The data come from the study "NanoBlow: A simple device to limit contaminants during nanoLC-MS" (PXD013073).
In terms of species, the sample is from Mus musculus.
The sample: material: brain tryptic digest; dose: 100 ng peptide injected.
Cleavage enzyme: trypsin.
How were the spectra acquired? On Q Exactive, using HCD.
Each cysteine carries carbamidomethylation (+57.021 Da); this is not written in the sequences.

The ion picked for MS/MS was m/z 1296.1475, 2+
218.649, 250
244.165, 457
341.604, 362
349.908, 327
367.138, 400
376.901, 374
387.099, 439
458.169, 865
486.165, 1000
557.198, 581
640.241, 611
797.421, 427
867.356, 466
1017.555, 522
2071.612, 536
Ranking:
1) CEN[-17.0265]VATLDPITFETPESFISLPK (0.40)
2) none of these (0.60)
Explained peaks: 244.165 = y_2+ | 387.099 = b_3+ | 458.169 = a_4+ | 486.165 = b_4+ | 557.198 = b_5+ | 640.241 = b_6-H2O+ | 1017.555 = y_9+